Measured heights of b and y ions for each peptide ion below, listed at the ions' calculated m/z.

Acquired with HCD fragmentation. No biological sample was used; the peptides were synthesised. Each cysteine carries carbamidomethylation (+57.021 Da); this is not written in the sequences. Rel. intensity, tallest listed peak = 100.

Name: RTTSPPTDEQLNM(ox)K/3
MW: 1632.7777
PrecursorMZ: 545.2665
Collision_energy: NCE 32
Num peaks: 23
147.113 4 y1
272.148 11 b5++
294.148 7 y2
320.674 3 b6++
359.204 4 b3
371.198 4 b7++
408.191 18 y3
428.712 1 b8++
446.236 100 b4
493.233 4 b9++
521.275 15 y4
543.289 4 b5
557.262 2 b10++
594.782 5 y10++
649.334 7 y5
741.389 7 b7
778.376 6 y6
856.416 11 b8
893.403 8 y7
985.458 4 b9
994.451 6 y8
1091.504 4 y9
1113.517 3 b10

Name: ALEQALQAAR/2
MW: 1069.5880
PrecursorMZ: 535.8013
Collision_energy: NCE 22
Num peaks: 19
175.119 22 y1
185.128 95 b2
246.156 27 y2
314.171 40 b3
317.193 59 y3
379.219 14 y7++
442.230 28 b4
443.741 96 y8++
445.252 88 y4
500.283 20 y9++
513.267 49 b5
558.336 100 y5
626.351 30 b6
629.373 96 y6
754.409 13 b7
757.432 89 y7
825.446 11 b8
886.474 86 y8
896.484 10 b9

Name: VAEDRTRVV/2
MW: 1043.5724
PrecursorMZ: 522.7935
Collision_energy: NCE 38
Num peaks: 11
118.086 3 y1
171.113 15 b2
217.155 3 y2
315.706 30 y5++
373.219 21 y6++
414.720 19 b7++
437.741 3 y7++
464.254 3 b8++
473.259 100 y8++
474.303 7 y4
571.283 1 b5

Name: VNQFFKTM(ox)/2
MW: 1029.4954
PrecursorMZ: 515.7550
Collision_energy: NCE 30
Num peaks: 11
166.053 12 y1
214.119 47 b2
267.101 39 y2
342.177 31 b3
395.196 55 y3
409.199 7 y6++
466.221 15 y7++
542.264 100 y4
689.333 89 y5
817.391 34 y6
931.434 15 y7

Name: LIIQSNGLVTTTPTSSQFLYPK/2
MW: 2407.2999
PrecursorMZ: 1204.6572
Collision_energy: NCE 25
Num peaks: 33
147.113 3 y1
227.175 21 b2
244.166 79 y2
340.259 9 b3
407.229 43 y3
468.318 12 b4
520.313 9 y4
555.350 11 b5
667.381 10 y5
669.393 7 b6
726.414 17 b7
795.440 5 y6
839.499 28 b8
882.472 7 y7
938.567 42 b9
969.504 6 y8
971.002 3 y18++
1035.031 11 y19++
1039.615 12 b10
1070.552 2 y9
1091.573 10 y20++
1140.662 6 b11
1167.604 100 y10
1241.710 8 b12
1268.652 40 y11
1369.700 35 y12
1470.747 96 y13
1569.816 46 y14
1682.900 6 y15
1739.921 12 y16
1741.933 6 b17
1853.964 7 y17
1940.996 10 y18

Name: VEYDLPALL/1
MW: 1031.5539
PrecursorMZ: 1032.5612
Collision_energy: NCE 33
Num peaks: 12
132.102 1 y1
229.118 87 b2
245.186 48 y2
316.223 8 y3
392.182 29 b3
413.276 100 y4
507.209 44 b4
526.360 8 y5
620.293 8 b5
717.345 3 b6
788.383 11 b7
901.467 1 b8

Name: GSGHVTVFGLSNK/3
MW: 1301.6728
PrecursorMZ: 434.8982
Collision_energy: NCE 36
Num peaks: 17
145.061 4 b2
147.113 30 y1
202.082 10 b3
231.140 2 y4++
261.156 47 y2
333.184 3 y6++
339.141 34 b4
348.188 80 y3
438.210 31 b5
461.272 23 y4
518.293 100 y5
539.257 40 b6
638.326 18 b7
665.362 22 y6
764.430 1 y7
842.416 2 b9
964.546 1 y9

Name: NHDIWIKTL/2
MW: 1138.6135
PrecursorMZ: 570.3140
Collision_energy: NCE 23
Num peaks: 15
132.102 7 y1
233.150 48 y2
252.109 47 b2
361.245 43 y3
367.136 16 b3
474.329 12 y4
480.220 29 b4
504.767 75 b8++
513.293 22 y8++
660.408 12 y5
666.299 33 b5
773.492 9 y6
779.383 100 b6
888.519 38 y7
907.478 45 b7

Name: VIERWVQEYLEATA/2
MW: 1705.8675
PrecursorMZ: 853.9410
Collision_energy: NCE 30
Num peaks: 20
191.103 62 y2
213.160 12 b2
262.140 11 y3
391.182 6 y4
456.259 11 b7++
498.303 11 b4
504.266 4 y5
520.780 72 b8++
602.311 68 b9++
658.854 22 b10++
684.383 11 b5
723.375 10 b11++
783.451 44 b6
809.417 11 b13++
911.510 43 b7
1040.552 100 b8
1203.616 91 b9
1316.700 52 b10
1445.742 45 b11
1516.779 22 b12

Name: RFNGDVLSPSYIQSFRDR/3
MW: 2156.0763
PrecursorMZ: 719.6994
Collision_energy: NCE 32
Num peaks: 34
175.119 100 y1
290.146 12 y2
297.161 5 y4++
340.677 5 y5++
345.172 5 b6++
404.707 5 y6++
445.230 12 b8++
461.249 10 y7++
475.241 5 b4
537.272 5 b10++
542.780 5 y8++
590.268 73 b5
593.315 5 y4
634.823 29 y10++
678.339 12 y11++
680.347 12 y5
689.337 39 b6
734.881 12 y12++
784.415 88 y13++
802.421 34 b7
808.406 10 y6
841.928 2 y14++
870.439 5 y15++
889.453 49 b8
921.490 5 y7
927.461 15 y16++
934.476 10 b16++
991.990 88 b17++
1000.995 51 y17++
1073.537 12 b10
1171.585 2 y9
1236.601 17 b11
1268.638 5 y10
1349.685 5 b12

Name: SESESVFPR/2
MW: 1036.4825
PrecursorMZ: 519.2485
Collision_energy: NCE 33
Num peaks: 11
175.119 7 y1
217.082 51 b2
272.172 19 y2
304.114 10 b3
419.240 28 y3
433.157 1 b4
518.309 17 y4
605.341 60 y5
734.383 20 y6
821.415 100 y7
950.458 1 y8

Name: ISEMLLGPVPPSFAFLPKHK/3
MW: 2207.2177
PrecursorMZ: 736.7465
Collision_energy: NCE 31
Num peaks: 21
147.113 2 y1
201.123 3 b2
284.172 8 y2
330.166 8 b3
461.206 14 b4
509.319 11 y4
574.291 7 b5
586.335 4 y10++
622.404 1 y5
634.861 100 y11++
732.922 2 y13++
744.396 1 b7
761.432 11 y14++
769.472 3 y6
817.974 4 y15++
840.509 2 y7
874.517 3 y16++
940.517 1 b9
1074.609 3 y9
1171.662 9 y10
1268.715 24 y11

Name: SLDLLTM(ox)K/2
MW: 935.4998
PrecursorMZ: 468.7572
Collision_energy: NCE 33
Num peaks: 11
147.113 21 y1
201.123 100 b2
294.148 47 y2
316.150 67 b3
395.196 79 y3
425.241 12 y7++
429.234 8 b4
508.280 46 y4
621.364 33 y5
736.391 85 y6
849.475 2 y7